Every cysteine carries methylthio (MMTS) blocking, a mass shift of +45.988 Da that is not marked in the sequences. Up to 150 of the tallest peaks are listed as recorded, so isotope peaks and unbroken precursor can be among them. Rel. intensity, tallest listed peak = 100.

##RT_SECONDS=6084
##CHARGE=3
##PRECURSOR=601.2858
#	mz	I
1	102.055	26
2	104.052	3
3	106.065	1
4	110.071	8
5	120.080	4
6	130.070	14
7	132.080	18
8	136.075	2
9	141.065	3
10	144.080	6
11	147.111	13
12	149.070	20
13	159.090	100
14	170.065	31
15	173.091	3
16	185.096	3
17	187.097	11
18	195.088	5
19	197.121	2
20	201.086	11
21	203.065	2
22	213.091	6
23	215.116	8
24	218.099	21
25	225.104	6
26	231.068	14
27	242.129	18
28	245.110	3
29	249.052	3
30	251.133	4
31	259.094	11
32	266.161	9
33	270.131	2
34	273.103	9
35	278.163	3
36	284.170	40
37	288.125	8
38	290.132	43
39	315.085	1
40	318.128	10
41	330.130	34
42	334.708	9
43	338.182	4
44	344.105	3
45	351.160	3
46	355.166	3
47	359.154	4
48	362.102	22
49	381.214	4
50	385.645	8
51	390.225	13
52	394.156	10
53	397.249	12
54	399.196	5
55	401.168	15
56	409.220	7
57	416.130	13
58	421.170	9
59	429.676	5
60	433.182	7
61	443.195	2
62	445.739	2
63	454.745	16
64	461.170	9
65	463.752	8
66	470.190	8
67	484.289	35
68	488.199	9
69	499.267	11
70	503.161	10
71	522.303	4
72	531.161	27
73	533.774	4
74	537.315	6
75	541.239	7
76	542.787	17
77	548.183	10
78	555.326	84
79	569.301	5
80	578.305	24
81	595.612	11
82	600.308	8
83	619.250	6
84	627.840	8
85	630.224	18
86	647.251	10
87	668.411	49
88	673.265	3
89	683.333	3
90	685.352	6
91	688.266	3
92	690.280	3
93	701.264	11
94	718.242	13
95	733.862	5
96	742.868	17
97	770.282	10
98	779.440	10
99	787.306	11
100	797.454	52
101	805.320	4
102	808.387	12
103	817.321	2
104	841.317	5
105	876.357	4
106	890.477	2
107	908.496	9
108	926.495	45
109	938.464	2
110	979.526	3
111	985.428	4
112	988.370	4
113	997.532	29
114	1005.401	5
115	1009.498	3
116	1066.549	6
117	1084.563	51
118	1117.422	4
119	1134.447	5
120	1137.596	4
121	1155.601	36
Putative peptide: WMDDVASAEEIASLHK (confidence 0.99)
Matched intensity: 67% | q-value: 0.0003 | Organism: Heligmosomoides polygyrus
Assigned peaks:
imm. E	102.055
imm. M	104.052
imm. H	110.071
y1	147.111
imm. W	159.090
int(AE-CO)	173.091
int(AE)	201.086
int(EE)	259.094
y2-H2O	266.161
y2	284.170
a2	290.132
b2	318.128
int(DDV)	330.130
y6²⁺	334.708
int(SLH)	338.182
int(ASAE)	359.154
int(MDD)	362.102
y7-H2O²⁺	390.225
int(DDVA)	401.168
int(ASLH)	409.220
y8-H2O²⁺	454.745
int(MDDV)	461.170
y8²⁺	463.752
y4	484.289
y9²⁺	499.267
y5-H2O	537.315
y10²⁺	542.787
b4	548.183
y5	555.326
y11-H2O²⁺	569.301
y11²⁺	578.305
p-NH3³⁺	595.612
y12²⁺	627.840
b5	647.251
y6	668.411
y13²⁺	685.352
y14-H2O²⁺	733.862
y14²⁺	742.868
y7-H2O	779.440
b7-H2O	787.306
y7	797.454
b7	805.320
y15²⁺	808.387
b8	876.357
y8	926.495
y9-H2O	979.526
y9	997.532
b9	1005.401
y10-H2O	1066.549
y10	1084.563
b10	1134.447
y11-H2O	1137.596
y11	1155.601

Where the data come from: Organism of origin: Heligmosomoides polygyrus bakeri. Experimental condition: material: excretory-secretory products; time: L4 stage (6 days post infection). Digested with trypsin. The instrument in this experiment was LTQ Orbitrap Elite.